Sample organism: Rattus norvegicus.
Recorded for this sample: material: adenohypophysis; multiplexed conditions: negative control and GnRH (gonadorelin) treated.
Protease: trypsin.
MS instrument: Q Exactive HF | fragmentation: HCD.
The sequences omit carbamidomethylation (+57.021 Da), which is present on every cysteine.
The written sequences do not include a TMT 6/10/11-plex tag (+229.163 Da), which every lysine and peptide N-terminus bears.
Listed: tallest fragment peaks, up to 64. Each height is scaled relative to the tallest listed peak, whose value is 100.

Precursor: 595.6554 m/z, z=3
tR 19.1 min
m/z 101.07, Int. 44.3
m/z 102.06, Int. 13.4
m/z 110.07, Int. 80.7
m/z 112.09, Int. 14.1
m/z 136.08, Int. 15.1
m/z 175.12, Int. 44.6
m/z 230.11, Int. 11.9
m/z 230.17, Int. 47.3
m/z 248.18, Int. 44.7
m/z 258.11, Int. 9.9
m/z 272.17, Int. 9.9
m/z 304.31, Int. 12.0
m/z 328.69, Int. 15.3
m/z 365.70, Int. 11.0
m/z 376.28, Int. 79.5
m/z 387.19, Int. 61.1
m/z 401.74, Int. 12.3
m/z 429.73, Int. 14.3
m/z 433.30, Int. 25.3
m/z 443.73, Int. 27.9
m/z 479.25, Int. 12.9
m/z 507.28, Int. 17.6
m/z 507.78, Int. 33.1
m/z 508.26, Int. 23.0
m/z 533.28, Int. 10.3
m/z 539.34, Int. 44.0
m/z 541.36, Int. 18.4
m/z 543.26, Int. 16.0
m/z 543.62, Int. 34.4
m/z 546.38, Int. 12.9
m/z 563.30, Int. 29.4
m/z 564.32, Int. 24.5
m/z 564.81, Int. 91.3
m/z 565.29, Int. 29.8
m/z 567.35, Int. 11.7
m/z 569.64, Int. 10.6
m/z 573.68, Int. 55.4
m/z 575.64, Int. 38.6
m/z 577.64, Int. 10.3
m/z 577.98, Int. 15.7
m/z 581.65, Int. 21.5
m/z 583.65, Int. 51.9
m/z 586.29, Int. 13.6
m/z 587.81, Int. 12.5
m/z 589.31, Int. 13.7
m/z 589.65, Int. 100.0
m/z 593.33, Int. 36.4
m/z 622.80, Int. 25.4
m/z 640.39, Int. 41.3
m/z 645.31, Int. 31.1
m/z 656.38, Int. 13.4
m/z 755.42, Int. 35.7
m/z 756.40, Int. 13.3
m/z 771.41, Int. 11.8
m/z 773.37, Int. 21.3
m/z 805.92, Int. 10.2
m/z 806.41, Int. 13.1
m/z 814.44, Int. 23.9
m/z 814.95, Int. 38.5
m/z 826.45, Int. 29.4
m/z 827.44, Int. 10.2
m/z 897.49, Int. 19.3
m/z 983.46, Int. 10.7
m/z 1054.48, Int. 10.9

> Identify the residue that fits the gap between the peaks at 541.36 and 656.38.
The observed gap, 115.02, agrees with the residue mass of aspartate (D), 115.03.

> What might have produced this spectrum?
#1 ESSLRPDDDRIPR (almost certain, 99%)

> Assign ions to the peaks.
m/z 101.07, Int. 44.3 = ?
m/z 102.06, Int. 13.4 = immonium E
m/z 110.07, Int. 80.7 = ?
m/z 112.09, Int. 14.1 = immonium R-NH3
m/z 136.08, Int. 15.1 = ?
m/z 175.12, Int. 44.6 = y1
m/z 230.11, Int. 11.9 = ?
m/z 230.17, Int. 47.3 = tag ion
m/z 248.18, Int. 44.7 = ?
m/z 258.11, Int. 9.9 = ?
m/z 272.17, Int. 9.9 = y2
m/z 304.31, Int. 12.0 = ?
m/z 328.69, Int. 15.3 = y5^2
m/z 365.70, Int. 11.0 = ?
m/z 376.28, Int. 79.5 = ?
m/z 387.19, Int. 61.1 = ?
m/z 401.74, Int. 12.3 = b5^2
m/z 429.73, Int. 14.3 = ?
m/z 433.30, Int. 25.3 = ?
m/z 443.73, Int. 27.9 = y7^2
m/z 479.25, Int. 12.9 = ?
m/z 507.28, Int. 17.6 = ?
m/z 507.78, Int. 33.1 = b7^2
m/z 508.26, Int. 23.0 = ?
m/z 533.28, Int. 10.3 = b3
m/z 539.34, Int. 44.0 = ?
m/z 541.36, Int. 18.4 = y4
m/z 543.26, Int. 16.0 = ?
m/z 543.62, Int. 34.4 = ?
m/z 546.38, Int. 12.9 = ?
m/z 563.30, Int. 29.4 = ?
m/z 564.32, Int. 24.5 = ?
m/z 564.81, Int. 91.3 = ?
m/z 565.29, Int. 29.8 = b8^2
m/z 567.35, Int. 11.7 = ?
m/z 569.64, Int. 10.6 = ?
m/z 573.68, Int. 55.4 = ?
m/z 575.64, Int. 38.6 = ?
m/z 577.64, Int. 10.3 = ?
m/z 577.98, Int. 15.7 = ?
m/z 581.65, Int. 21.5 = ?
m/z 583.65, Int. 51.9 = ?
m/z 586.29, Int. 13.6 = ?
m/z 587.81, Int. 12.5 = ?
m/z 589.31, Int. 13.7 = ?
m/z 589.65, Int. 100.0 = parent-H2O^3
m/z 593.33, Int. 36.4 = ?
m/z 622.80, Int. 25.4 = b9^2
m/z 640.39, Int. 41.3 = ?
m/z 645.31, Int. 31.1 = ?
m/z 656.38, Int. 13.4 = y5
m/z 755.42, Int. 35.7 = ?
m/z 756.40, Int. 13.3 = ?
m/z 771.41, Int. 11.8 = y6
m/z 773.37, Int. 21.3 = ?
m/z 805.92, Int. 10.2 = b12^2
m/z 806.41, Int. 13.1 = ?
m/z 814.44, Int. 23.9 = ?
m/z 814.95, Int. 38.5 = ?
m/z 826.45, Int. 29.4 = ?
m/z 827.44, Int. 10.2 = ?
m/z 897.49, Int. 19.3 = ?
m/z 983.46, Int. 10.7 = ?
m/z 1054.48, Int. 10.9 = ?

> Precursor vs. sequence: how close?
Calculation gives m/z 595.6533, hence an error of +3.6 ppm.

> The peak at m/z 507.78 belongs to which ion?
m/z 507.78, ion b7^2, the first 7 residues (ESSLRPD), charge 2+.

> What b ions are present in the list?
b3, b5, b7, b8, b9 and b12.

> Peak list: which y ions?
y1, y2, y4, y5, y6 and y7.